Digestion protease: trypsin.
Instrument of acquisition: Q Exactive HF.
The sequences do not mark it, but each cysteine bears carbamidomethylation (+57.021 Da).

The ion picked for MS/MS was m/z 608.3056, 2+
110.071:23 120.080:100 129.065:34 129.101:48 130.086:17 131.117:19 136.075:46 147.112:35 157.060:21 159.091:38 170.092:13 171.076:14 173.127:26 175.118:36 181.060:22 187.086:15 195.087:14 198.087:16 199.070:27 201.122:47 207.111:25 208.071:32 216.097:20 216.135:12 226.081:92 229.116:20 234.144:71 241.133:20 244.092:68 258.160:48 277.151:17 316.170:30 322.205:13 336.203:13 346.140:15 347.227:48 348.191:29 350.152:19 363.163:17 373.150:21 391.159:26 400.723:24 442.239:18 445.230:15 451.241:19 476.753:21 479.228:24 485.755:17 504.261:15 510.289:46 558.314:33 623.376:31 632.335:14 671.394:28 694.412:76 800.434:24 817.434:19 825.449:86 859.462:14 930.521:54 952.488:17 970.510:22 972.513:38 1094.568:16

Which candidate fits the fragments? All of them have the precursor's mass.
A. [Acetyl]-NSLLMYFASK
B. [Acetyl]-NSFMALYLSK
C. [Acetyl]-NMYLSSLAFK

B.

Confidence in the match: highly likely
Assignments: 147.112 is y1 +K | 234.144 is y2 +S | 347.227 is y3 +L | 510.289 is y4 +Y | 623.376 is y5 +L | 694.412 is y6 +A | 825.449 is y7 +M | 972.513 is y8 +F | 157.060 is b1 +[Acetyl]-N | 244.092 is b2 +S | 391.159 is b3 +F | 129.101 is y1-H2O | 130.086 is y1-NH3 | 216.135 is y2-H2O | 226.081 is b2-H2O | 373.150 is b3-H2O | 129.065 is a1 | 216.097 is a2 | 363.163 is a3 | 173.127 is internal-LS-CO | 201.122 is internal-LS | 277.151 is internal-LY | 348.191 is internal-ALY | 350.152 is internal-FMA | 479.228 is internal-MALY | 120.080 is imm. F | 136.075 is imm. Y